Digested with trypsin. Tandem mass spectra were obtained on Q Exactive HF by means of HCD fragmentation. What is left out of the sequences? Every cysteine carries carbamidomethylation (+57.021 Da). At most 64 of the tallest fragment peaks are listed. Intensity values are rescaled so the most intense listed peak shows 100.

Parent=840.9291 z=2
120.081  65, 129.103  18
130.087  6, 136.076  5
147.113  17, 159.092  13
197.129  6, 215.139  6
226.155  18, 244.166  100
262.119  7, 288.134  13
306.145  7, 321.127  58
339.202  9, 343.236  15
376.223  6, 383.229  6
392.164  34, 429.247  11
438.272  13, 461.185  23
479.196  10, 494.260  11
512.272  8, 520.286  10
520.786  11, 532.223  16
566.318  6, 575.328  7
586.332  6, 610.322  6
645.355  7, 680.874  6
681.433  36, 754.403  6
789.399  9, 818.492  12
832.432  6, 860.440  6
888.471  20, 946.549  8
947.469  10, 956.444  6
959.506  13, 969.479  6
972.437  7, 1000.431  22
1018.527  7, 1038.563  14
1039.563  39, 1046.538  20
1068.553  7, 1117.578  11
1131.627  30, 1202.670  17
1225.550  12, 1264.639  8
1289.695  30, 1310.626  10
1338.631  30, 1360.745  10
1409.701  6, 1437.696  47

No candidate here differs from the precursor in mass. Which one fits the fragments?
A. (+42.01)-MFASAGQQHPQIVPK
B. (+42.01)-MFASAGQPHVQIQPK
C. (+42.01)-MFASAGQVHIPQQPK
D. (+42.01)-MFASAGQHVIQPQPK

Answer: A, (+42.01)-MFASAGQQHPQIVPK.

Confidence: 0.99
Fragment assignments: 244.166 y2 | 120.081 imm(F) | 321.127 b2 | 1437.696 b13 | 681.433 y6 | 392.164 b3 | 1289.695 y12 | 1131.627 y10 | 1338.631 b12 | 461.185 b4-H2O | 1000.431 b9 | 226.155 y2-H2O | 129.103 y1-H2O | 1202.670 y11 | 147.113 y1 | 532.223 b5-H2O | 343.236 y3 | 438.272 PQIV internal | 288.134 FAS-H2O internal | 818.492 y7 | 1225.550 b11 | 479.196 b4 | 1310.626 a12 | 1360.745 y13 | 339.202 PQI internal | 946.549 y8 | 972.437 a9 | 645.355 y12 2+ | 306.145 FAS internal | 197.129 VP internal | 680.874 y13 2+ | 566.318 y10 2+ | 1409.701 a13 | 130.087 y1-NH3 | 754.403 y14 2+